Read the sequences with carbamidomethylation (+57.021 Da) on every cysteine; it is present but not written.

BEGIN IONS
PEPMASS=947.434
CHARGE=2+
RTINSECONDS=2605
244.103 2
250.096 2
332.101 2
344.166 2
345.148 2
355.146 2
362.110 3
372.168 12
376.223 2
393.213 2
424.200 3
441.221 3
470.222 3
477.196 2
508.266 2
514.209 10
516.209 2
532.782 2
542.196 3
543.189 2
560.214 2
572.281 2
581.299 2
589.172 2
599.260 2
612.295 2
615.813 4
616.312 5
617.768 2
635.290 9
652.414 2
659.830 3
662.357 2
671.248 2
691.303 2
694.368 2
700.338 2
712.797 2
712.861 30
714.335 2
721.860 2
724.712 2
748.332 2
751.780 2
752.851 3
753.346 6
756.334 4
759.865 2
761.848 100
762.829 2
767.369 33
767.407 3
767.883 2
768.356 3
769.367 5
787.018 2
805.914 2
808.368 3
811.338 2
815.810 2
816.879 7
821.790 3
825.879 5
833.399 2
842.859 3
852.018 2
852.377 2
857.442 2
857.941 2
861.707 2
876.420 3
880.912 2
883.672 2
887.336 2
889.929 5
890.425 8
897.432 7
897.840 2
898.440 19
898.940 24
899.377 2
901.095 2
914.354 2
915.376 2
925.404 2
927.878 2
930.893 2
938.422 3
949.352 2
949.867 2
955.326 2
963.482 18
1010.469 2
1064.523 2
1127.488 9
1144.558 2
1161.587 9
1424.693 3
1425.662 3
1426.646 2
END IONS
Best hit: WGQPPS[+79.9663]PTPVPRPPDAD
Estimated probability: 99%
Molecular formula: C82H121N22O28P; Intensity explained: 68%; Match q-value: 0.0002
Peak annotations: 344.17 [a3], 355.15 [b3-NH3], 362.11 [int PPS[+79.9663]], 372.17 [b3], 514.21 [y5], 532.78 [y10++], 560.21 [int PPS[+79.9663]PT], 581.30 [y11++], 615.81 [y12-H3PO4++], 616.31 [y12-H3PO4++ iso1], 635.29 [b6-H3PO4], 712.86 [y14-H3PO4++], 752.85 [y14-H2O++], 753.35 [y14-NH3++], 761.85 [y14++], 767.37 [y7], 816.88 [y15-H2O++], 825.88 [y15++], 833.40 [b8-H3PO4], 880.91 [b16++], 898.44 [p-H3PO4++], 898.94 [p-H3PO4++ iso1], 914.35 [b8-NH3], 938.42 [p-H2O++], 963.48 [y9], 1064.52 [y10], 1127.49 [b10], 1144.56 [y11-NH3], 1161.59 [y11], 1424.69 [y14-H3PO4], 1425.66 [y13]

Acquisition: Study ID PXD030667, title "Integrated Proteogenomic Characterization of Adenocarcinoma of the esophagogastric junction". The sample was taken from Homo sapiens. Cleaved with trypsin. Mass spectrometer: autoflex.